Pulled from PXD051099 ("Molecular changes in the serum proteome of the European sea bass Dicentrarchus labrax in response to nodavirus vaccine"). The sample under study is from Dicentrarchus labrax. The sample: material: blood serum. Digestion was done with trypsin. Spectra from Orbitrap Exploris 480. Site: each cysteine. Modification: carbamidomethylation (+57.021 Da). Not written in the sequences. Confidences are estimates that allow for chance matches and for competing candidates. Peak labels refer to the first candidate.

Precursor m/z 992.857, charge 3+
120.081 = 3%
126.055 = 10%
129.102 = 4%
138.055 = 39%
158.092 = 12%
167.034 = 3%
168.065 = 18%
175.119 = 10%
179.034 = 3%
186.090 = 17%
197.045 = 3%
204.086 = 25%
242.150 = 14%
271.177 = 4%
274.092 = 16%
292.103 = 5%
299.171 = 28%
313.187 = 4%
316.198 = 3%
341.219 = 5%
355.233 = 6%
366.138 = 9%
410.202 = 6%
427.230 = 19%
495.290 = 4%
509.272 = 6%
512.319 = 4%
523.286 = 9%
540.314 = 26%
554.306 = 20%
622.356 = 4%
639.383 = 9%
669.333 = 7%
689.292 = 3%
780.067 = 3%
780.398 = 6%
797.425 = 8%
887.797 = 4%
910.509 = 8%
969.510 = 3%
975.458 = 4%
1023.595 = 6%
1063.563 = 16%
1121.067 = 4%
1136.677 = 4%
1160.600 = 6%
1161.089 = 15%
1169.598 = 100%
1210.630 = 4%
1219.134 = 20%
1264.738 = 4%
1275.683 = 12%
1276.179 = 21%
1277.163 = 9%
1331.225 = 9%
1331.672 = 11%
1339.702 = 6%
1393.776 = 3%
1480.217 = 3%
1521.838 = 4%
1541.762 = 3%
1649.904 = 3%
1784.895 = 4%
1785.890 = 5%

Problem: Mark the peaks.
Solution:
- 175.119: y1 +R
- 554.306: y4 +HLE
- 669.333: y5 +D
- 797.425: y6 +K
- 910.509: y7 +L
- 1023.595: y8 +L
- 1136.677: y9 +L
- 1264.738: y10 +Q
- 1393.776: y11 +E
- 1521.838: y12 +Q
- 1649.904: y13 +Q
- 969.510: y15²⁺ +CK
- 1063.563: y17²⁺ +ST
- 1121.067: y18²⁺ +D
- 1169.598: y19²⁺ +P
- 1219.134: y20²⁺ +V
- 1275.683: y21²⁺ +L
- 1339.702: y22²⁺ +Q
- 186.090: b2 +NA
- 299.171: b3 +L
- 427.230: b4 +Q
- 540.314: b5 +L
- 639.383: b6 +V
- 780.398: y6-NH3
- 1160.600: y19-H2O²⁺
- 1161.089: y19-NH3²⁺
- 1210.630: y20-NH3²⁺
- 410.202: b4-NH3
- 523.286: b5-NH3
- 622.356: b6-NH3
- 158.092: a2
- 271.177: a3
- 512.319: a5
- 242.150: int(LQ)
- 313.187: int(ALQ)
- 341.219: int(QLV)
- 355.233: int(LQL)
- 689.292: int(PDSTCK)
- 1276.179: y21²⁺ isotope

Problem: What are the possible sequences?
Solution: {"NALQLVPDSTCKQQEQLLLKDHLER": "almost certain, 99%"}

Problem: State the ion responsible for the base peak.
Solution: The annotation at m/z 1169.598 is y19²⁺, which stands for the last 19 residues (PDSTCKQQEQLLLKDHLER), charge 2+.

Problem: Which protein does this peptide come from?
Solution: C3/C5 convertase (LOC127363596, A0A8C4EH92), residues 610 to 634.